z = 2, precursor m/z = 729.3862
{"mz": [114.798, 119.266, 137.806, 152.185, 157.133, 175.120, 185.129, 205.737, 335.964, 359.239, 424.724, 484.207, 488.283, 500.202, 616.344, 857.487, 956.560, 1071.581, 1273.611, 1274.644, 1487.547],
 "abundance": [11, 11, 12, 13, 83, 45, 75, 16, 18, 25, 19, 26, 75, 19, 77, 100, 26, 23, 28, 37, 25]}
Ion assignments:
y1 +R	175.120
y3 +AI	359.239
y4 +E	488.283
y5 +Q	616.344
y7 +QL	857.487
y8 +V	956.560
y9 +D	1071.581
b2 +AL	185.129
b5-18	484.207
a2	157.133
Call: ALDSDVQLQEAIR (99%)
Modified residues: none; Elemental formula: C61H104N18O23; Intensity explained: 73%; Source protein: Melanocortin-2 receptor accessory protein 2 (MRAP2, Q96G30); Protein positions: 137-149; Residues the ladder does not order: A1-L2, D3-S4, Q7-L8, A11-I12

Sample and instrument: Organism: Homo sapiens. Fragmentation used: HCD.